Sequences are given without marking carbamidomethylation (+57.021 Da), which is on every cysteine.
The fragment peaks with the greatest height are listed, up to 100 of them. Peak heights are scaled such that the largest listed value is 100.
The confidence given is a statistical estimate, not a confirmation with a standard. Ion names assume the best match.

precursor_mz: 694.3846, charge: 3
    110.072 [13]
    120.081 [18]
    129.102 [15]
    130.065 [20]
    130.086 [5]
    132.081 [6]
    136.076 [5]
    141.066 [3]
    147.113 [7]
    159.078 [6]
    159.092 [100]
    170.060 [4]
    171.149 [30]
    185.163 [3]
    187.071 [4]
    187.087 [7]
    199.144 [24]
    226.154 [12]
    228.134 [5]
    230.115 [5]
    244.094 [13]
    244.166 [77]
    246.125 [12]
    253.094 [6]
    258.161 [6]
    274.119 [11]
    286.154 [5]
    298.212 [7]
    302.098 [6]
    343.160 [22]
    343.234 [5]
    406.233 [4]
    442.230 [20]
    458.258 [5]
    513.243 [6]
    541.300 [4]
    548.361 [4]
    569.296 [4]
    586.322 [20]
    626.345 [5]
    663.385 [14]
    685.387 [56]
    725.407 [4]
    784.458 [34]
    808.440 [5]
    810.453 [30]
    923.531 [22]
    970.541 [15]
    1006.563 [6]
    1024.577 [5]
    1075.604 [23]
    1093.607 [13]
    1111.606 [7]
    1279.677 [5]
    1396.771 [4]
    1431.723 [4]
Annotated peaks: Imm-W (159.092), y2+ (244.166), y6+ (685.387), y7+ (784.458), b7+ (810.453), a2+ (171.149), b2+ (199.144), b8+ (923.531), int(VQD) (343.160), int(VVQD) (442.230), y5+ (586.322), Imm-F (120.081), y1-H2O+ (129.102), y8+ (970.541), b6+ (663.385), b10-H2O+ (1093.607), Imm-H (110.072), int(QD) (244.094), y2-H2O+ (226.154), int(SW-CO) (246.125), int(SW) (274.119), b3+ (298.212), b10+ (1111.606), y1+ (147.113), b9-H2O+ (1006.563), int(HD) (253.094), int(IHDF) (513.243), int(WV-CO) (258.161), int(WV) (286.154), int(VQ) (228.134), y1-NH3+ (130.086), b9+ (1024.577), b11-H2O+ (1279.677), y3+ (343.234), y4+ (458.258), y5-NH3+ (569.296), b12+ (1396.771), b5+ (548.361)
Call: VVVIHDFLTSWVVQDVPK - 0.99
Molecular formula: C99H153N23O26; Intensity explained: 85%; Bonds covered: 15 of 17; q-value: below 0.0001; Protein match: Glycosyltransferase N-terminal domain-containing protein (A0A3Q7IZR8); Taxon: Solanum lycopersicum

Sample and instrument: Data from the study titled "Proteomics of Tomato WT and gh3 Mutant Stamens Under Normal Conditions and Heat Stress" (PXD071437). Sample species: Solanum lycopersicum. Sample details: strain: Micro-Tom; material: stamens from 10 mm floral buds. For digestion, trypsin was used. Instrument of acquisition: Q Exactive.